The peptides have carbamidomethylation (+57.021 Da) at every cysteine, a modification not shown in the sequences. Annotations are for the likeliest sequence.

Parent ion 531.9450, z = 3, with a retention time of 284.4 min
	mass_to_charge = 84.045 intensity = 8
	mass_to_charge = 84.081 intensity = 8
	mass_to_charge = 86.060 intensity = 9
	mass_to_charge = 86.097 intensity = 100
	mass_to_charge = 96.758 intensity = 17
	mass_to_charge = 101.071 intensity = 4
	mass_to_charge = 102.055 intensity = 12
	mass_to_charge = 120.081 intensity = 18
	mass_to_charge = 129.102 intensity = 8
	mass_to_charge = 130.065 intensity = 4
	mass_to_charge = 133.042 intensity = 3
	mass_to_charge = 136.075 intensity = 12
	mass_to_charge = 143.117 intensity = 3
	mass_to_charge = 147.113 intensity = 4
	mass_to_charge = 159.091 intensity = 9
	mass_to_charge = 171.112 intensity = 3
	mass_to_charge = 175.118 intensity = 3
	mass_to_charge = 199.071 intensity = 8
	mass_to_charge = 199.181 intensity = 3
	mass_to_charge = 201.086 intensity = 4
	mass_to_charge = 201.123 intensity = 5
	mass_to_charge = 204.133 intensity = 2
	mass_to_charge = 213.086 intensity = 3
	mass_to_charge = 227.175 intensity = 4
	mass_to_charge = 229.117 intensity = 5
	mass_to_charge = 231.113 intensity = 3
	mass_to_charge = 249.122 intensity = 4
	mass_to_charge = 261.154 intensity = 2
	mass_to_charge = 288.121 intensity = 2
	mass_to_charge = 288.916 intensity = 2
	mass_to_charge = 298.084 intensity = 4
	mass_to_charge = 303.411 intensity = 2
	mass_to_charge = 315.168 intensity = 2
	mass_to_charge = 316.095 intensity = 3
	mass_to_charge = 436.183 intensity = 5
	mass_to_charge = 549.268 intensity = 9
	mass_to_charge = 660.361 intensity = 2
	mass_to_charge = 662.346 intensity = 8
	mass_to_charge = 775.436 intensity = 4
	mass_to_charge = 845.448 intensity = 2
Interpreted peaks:
* 147.113 = y1
* 436.183 = y3
* 549.268 = y4
* 662.346 = y5
* 775.436 = y6
* 229.117 = b2
* 129.102 = y1-H2O
* 201.123 = a2
* 199.181 = int. LL-CO
* 227.175 = int. LL
* 84.045 = Imm-E-H2O
* 84.081 = Imm-K-NH3
* 86.097 = Imm-L/I
* 101.071 = Imm-Q
* 102.055 = Imm-E
* 133.042 = Imm-C(cam)
* 136.075 = Imm-Y
Hits: {"VEYQDALLLLCEK": "99%"}
Modified residues: only the fixed ones | Chemical formula: C71H116N16O23S | Calculated monoisotopic mass: 1592.8120 Da | Precursor mass error: +0.7 ppm | Backbone bonds with an ion: 6 of 12 | Protein: Heat shock protein 60 (TRIADDRAFT_54071, B3RR11) | Order taken from the database: V1-E2, Y3-L7, C11-E12

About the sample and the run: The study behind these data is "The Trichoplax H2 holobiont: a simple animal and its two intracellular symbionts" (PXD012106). This one is from Trichoplax sp. H2. Sample conditions: material: whole animals. Protease used: trypsin. Fragmentation was carried out by HCD, with Q Exactive as the instrument.